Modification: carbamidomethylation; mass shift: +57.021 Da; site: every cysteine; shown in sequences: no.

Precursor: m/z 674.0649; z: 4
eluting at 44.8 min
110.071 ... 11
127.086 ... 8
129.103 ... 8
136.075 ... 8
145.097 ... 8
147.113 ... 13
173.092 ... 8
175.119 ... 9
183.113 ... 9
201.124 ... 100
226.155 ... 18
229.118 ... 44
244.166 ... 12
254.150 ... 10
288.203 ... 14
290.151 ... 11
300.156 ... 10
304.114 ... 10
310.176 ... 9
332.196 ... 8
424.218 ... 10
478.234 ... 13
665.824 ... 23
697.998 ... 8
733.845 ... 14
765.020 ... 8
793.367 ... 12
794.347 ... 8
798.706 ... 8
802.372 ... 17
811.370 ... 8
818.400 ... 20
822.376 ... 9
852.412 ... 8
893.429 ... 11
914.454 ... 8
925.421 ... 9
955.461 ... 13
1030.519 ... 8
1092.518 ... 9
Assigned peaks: 110.07 -> immonium H; 145.10 -> int(AT-CO); 173.09 -> int(AT); 175.12 -> y1+; 201.12 -> a2+; 229.12 -> b2+; 288.20 -> y2+; 300.16 -> b3+; 304.11 -> int(TSD); 478.23 -> y8++; 733.85 -> y12++; 765.02 -> y19+++; 793.37 -> y13-H2O++; 798.71 -> y20+++; 802.37 -> y13++; 818.40 -> y7+; 822.38 -> y21+++; 893.43 -> y15-CH4SO++; 925.42 -> y15++; 955.46 -> y8+
Peptide: DLATSDIQM(ox)VHHCTIHGNTEELR
Match confidence: highly likely, 90%
Next best: -
Modifications: oxidation on M9; Molecular formula: C110H177N35O40S2; Calculated monoisotopic mass: 2692.2333 Da; Precursor mass error: -1.1 ppm; Explained intensity: 63%; Cleavages seen: 10 of 22; From protein: Alpha-sarcoglycan (SGCA, Q16586); Protein positions: 323-345; Neutral mass: 2692.230 Da

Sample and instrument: The sample originates from Homo sapiens. Sample conditions: clinical group: histologically normal; time: adult; material: heart; extract: SDS-PAGE gel protein fractionation; method: gel fractionation, LTQ Orbitrap Elite; fraction: 13. Digested with trypsin. These are HCD spectra.